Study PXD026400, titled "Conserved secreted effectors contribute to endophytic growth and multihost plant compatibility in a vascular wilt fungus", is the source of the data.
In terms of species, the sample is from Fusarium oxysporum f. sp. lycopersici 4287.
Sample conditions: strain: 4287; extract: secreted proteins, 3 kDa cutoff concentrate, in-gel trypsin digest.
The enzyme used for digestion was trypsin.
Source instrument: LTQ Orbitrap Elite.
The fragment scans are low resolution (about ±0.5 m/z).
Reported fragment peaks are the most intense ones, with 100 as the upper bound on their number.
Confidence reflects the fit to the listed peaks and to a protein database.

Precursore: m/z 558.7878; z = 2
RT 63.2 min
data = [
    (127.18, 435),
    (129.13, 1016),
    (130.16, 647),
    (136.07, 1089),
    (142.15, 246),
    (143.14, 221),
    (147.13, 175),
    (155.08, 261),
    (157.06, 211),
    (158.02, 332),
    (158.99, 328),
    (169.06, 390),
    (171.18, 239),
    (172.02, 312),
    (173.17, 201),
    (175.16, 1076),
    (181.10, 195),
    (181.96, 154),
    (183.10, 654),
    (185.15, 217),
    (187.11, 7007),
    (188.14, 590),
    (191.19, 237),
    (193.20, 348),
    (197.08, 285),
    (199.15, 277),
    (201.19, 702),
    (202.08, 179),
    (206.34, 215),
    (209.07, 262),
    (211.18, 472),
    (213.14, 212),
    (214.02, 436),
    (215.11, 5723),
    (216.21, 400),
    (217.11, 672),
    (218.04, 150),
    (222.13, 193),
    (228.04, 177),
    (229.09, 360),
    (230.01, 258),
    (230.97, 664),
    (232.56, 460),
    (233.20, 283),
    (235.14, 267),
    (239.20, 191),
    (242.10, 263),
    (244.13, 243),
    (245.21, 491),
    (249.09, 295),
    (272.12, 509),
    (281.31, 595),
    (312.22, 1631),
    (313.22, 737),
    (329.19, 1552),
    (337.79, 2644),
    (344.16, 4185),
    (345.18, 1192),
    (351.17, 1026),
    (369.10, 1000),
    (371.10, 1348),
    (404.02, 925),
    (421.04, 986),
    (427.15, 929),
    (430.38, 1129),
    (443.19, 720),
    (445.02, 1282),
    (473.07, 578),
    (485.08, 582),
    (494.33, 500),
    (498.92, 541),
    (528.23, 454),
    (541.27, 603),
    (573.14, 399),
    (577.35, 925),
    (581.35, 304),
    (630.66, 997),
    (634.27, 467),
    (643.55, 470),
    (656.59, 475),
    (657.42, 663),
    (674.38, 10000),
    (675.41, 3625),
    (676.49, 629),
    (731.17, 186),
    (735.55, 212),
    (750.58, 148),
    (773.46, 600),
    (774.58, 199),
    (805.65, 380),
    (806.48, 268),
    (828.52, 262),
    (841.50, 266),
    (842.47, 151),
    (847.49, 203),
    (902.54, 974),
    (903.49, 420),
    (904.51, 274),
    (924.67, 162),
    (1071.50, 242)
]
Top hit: DVEVPFTPGR
Probability: 0.99
Alternative assignments: none
Mods: none | Monoisotopic mass: 1115.5611 Da | Stretches of unproven order: D1-V2, P8-G9
Labelled peaks: 175.16 is y1, 329.19 is y3, 430.38 is y4, 577.35 is y5, 674.38 is y6, 337.79 is y6(2+), 773.46 is y7, 902.54 is y8, 215.11 is b2, 344.16 is b3, 443.19 is b4, 312.22 is y3-NH3, 657.42 is y6-NH3, 197.08 is b2-H2O, 187.11 is a2, 675.41 is y6 M+1, 774.58 is y7 M+1, 903.49 is y8 M+1